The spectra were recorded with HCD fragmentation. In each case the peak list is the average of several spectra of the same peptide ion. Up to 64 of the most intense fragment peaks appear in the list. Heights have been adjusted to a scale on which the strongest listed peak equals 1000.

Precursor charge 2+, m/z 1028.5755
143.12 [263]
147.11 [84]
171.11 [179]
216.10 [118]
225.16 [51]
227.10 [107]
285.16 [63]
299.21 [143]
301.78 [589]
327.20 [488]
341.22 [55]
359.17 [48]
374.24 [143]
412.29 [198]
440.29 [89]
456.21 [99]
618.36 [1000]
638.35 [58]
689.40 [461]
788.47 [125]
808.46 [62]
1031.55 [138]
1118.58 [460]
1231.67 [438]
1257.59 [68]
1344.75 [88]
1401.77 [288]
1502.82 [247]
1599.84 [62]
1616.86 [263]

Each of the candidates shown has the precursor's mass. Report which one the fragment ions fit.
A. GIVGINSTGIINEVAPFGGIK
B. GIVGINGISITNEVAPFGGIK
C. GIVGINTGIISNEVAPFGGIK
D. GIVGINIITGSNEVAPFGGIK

C, sequence GIVGINTGIISNEVAPFGGIK. Matched b and y ions by option: 11 for A, 11 for B, 15 for C and 12 for D.

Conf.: 0.99
Interpreted peaks: 618.36 [y6], 327.20 [b4], 689.40 [y7], 1118.58 [y11], 1231.67 [y12], 1401.77 [y14], 1616.86 [y16], 143.12 [a2], 1502.82 [y15], 412.29 [a5], 171.11 [b2], 374.24 [y4], 299.21 [y3-H2O], 1031.55 [y10], 788.47 [y8], 216.10 [internal-NT], 440.29 [b5], 1344.75 [y13], 147.11 [y1], 285.16 [internal-GIN], 808.46 [b9-NH3], 1599.84 [y16-NH3], 638.35 [b7-NH3], 359.17 [internal-PFGG]